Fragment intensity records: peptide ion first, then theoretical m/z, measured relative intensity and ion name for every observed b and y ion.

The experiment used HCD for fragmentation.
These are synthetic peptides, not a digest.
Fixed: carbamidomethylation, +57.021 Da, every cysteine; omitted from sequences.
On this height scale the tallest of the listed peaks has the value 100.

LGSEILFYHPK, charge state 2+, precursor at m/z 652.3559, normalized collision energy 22
804.440(100) y6
691.356(84) y5
244.166(47) y2
567.303(44) y9²⁺
500.271(40) b5
387.187(37) b4
917.524(37) y7
544.288(33) y4
595.814(33) y10²⁺
1060.546(31) b9
381.224(25) y3
613.356(24) b6
258.145(10) b3
760.424(9) b7
1046.567(9) y8
1190.620(9) y10
171.113(8) b2
923.487(7) b8
1133.599(7) y9
523.787(4) y8²⁺
147.113(2) y1
459.266(2) y7²⁺

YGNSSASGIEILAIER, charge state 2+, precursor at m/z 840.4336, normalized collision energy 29
1100.631(100) y10
1013.599(67) y9
1171.668(63) y11
843.493(55) y7
1258.700(49) y12
488.283(29) y4
601.367(28) y5
1345.732(25) y13
714.451(22) y6
335.135(21) b3
956.578(19) y8
175.119(14) y1
304.162(14) y2
221.092(13) b2
417.246(13) y3
422.167(11) b4
580.236(4) b6
1516.797(4) y15
509.199(3) b5
1079.500(3) b11
667.268(2) b7
724.290(2) b8
837.374(2) b9
966.416(2) b10
1459.775(2) y14
1192.584(1) b12

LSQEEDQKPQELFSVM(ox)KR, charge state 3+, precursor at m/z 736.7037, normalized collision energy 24
940.465(100) y15²⁺
875.943(80) y14²⁺
811.422(50) y13²⁺
625.832(40) y10²⁺
753.909(40) y12²⁺
783.418(40) y6
636.350(30) y5
689.879(30) y11²⁺
1004.494(30) y16²⁺
1048.010(30) y17²⁺
201.123(20) b2
458.225(20) b4
656.804(20) b11²⁺
702.294(10) b6
713.346(10) b12²⁺
1250.656(10) y10

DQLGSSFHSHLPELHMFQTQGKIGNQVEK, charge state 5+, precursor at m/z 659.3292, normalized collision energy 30
244.093(100) b2
695.358(45) y18³⁺
804.414(30) y14²⁺
674.347(29) y6
787.431(26) y7
1042.533(25) y18²⁺
872.944(21) y15²⁺
738.894(19) y13²⁺
582.298(17) y15³⁺
619.993(14) y16³⁺
972.547(13) y9
276.155(11) y2
147.113(10) y1
979.487(10) y26³⁺
357.177(9) b3
486.777(7) y9²⁺
601.330(7) y11²⁺
807.750(7) y21³⁺
929.486(7) y16²⁺
733.053(5) y19³⁺
960.480(5) y25³⁺
994.007(5) y17²⁺
1201.654(5) y11
375.224(2) y3
617.325(2) y5
931.469(2) y24³⁺
394.219(1) y7²⁺

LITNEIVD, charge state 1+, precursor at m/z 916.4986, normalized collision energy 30
571.309(100) b5
227.175(25) b2
328.223(17) b3
442.266(14) b4
684.393(12) b6

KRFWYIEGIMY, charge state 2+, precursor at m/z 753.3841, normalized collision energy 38
1080.562(100) b8
182.081(41) y1
313.122(33) y2
781.414(29) b5
1023.541(25) b7
1193.647(19) b9
894.498(16) b6
540.785(14) b8²⁺
285.203(9) b2
618.351(8) b4
447.753(5) b6²⁺
391.211(4) b5²⁺

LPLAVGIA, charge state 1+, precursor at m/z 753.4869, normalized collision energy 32
395.265(100) b4
551.355(70) b6
211.144(53) b2
494.334(36) b5
324.228(35) b3
664.439(20) b7
640.403(8) y7
260.160(5) y3
203.139(4) y2
359.229(4) y4
430.266(4) y5

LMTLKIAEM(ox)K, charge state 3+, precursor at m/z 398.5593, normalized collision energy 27
475.273(100) y8²⁺
540.793(84) y9²⁺
607.312(39) y5
735.407(34) y6
494.228(31) y4
368.207(27) y6²⁺
294.148(21) y2
245.132(17) b2
424.749(17) y7²⁺
147.113(10) y1
346.180(7) b3
848.491(7) y7
423.191(4) y3
587.359(4) b5
949.539(3) y8
304.160(1) y5²⁺

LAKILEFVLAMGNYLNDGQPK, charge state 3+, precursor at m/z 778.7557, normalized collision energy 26
1105.527(100) y10
914.571(81) b8
771.400(73) y7
244.166(65) y2
658.315(51) y6
1098.692(47) b10
514.331(42) b9²⁺
1236.568(41) y11
815.503(33) b7
934.463(28) y8
1307.605(28) y12
1027.655(27) b9
1048.506(26) y9
457.789(25) b8²⁺
549.850(22) b10²⁺
782.434(17) b14²⁺
429.246(13) y4
544.273(13) y5
1229.733(13) b11
618.788(12) y11²⁺
147.113(11) y1
1046.051(11) b19²⁺
539.392(10) b5
185.128(9) b2
668.434(9) b6
426.307(8) b4
654.306(7) y12²⁺
710.848(6) y13²⁺
953.511(6) b17²⁺
313.223(5) b3
467.735(5) y8²⁺
1286.754(5) b12
386.203(4) y7²⁺
408.255(4) b7²⁺
553.267(4) y10²⁺
700.902(4) b13²⁺
1400.797(4) b13
1420.689(4) y13
1563.860(4) b14
372.224(3) y3

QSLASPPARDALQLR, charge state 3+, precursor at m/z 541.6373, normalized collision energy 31
568.830(100) y10²⁺
612.346(87) y11²⁺
647.865(74) y12²⁺
704.407(52) y13²⁺
175.119(23) y1
747.923(19) y14²⁺
520.304(16) y9²⁺
216.098(10) b2
329.182(6) b3
600.383(6) y5
454.751(3) b9²⁺